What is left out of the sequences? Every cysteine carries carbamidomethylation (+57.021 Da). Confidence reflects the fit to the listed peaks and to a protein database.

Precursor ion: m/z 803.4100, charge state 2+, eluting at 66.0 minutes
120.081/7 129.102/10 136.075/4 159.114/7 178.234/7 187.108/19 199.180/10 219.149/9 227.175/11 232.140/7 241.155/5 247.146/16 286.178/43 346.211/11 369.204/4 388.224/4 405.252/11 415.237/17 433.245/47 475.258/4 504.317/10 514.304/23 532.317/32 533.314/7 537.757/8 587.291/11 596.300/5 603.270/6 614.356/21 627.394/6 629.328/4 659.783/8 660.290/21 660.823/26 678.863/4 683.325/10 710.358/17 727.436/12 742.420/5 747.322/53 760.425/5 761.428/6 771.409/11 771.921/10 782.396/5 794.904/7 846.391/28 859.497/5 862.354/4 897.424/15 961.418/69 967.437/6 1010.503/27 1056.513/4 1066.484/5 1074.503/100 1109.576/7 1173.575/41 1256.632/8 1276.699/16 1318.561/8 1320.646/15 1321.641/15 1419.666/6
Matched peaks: 232.140 -> y2, 369.204 -> y3, 603.270 -> y5, 660.290 -> y6, 747.322 -> y7, 846.391 -> y8, 961.418 -> y9, 1074.503 -> y10, 537.757 -> y10²⁺, 1173.575 -> y11, 587.291 -> y11²⁺, 1320.646 -> y12, 660.823 -> y12²⁺, 710.358 -> y13²⁺, 187.108 -> b2, 286.178 -> b3, 433.245 -> b4, 532.317 -> b5, 760.425 -> b7, 859.497 -> b8, 683.325 -> y7-CH4SO, 782.396 -> y8-CH4SO, 897.424 -> y9-CH4SO, 1010.503 -> y10-CH4SO, 1109.576 -> y11-CH4SO, 415.237 -> b4-H2O, 514.304 -> b5-H2O, 627.394 -> b6-H2O, 742.420 -> b7-H2O, 159.114 -> a2, 405.252 -> a4, 504.317 -> a5, 771.409 -> precursor-CH4SO²⁺, 794.904 -> precursor-NH3²⁺, 219.149 -> int VF-CO, 247.146 -> int VF, 346.211 -> int VVF, 475.258 -> int FVID, 120.081 -> imm(F), 1321.641 -> y12 iso1
Proposed sequence: SVVFVIDVSGSM[+15.9949]HGR
Confidence in the match: 99%
Modified residues: oxidation on M12
Elemental formula: C69H112N20O22S
Share of listed intensity explained: 81%
Bonds covered: 11 of 14

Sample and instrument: The protein sample was treated with trypsin for digestion. Fragmentation by HCD; spectra measured on Orbitrap Fusion Lumos.